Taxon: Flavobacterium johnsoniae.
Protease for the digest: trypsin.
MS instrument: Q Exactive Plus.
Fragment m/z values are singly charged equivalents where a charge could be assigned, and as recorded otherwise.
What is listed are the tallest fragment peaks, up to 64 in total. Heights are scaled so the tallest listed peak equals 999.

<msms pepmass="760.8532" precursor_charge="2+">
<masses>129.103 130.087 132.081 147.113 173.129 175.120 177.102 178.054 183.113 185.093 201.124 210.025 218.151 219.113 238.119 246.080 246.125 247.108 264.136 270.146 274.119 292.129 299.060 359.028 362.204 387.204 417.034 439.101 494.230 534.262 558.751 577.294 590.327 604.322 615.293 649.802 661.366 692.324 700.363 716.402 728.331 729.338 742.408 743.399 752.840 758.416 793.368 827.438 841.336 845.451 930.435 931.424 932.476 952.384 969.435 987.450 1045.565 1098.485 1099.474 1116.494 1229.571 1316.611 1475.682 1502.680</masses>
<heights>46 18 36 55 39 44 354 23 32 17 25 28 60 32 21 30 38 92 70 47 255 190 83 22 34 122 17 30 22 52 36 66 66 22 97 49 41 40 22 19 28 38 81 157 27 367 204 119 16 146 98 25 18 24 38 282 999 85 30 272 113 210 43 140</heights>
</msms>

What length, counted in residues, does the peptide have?
Number of residues: 14.

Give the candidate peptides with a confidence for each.
[Carbamidomethyl]-FSIEGHTDNTGSAK (fairly confident)

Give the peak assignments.
177.10 a1; 987.45 y10; 1116.49 y11; 274.12 b2-H2O; 1316.61 y13; 793.37 y8; 292.13 b2; 387.20 b3-H2O; 1229.57 y12; 930.44 y9; 615.29 y12 2+; 1098.49 y11-H2O; 264.14 a2; 577.29 y6; 218.15 y2; 147.11 y1; 534.26 b4; 649.80 y13-H2O 2+; 129.10 y1-H2O; 692.32 y7; 969.44 y10-H2O; 558.75 y11 2+; 362.20 y4; 1099.47 y11-NH3; 728.33 b6; 201.12 y2-NH3; 494.23 y10 2+; 130.09 y1-NH3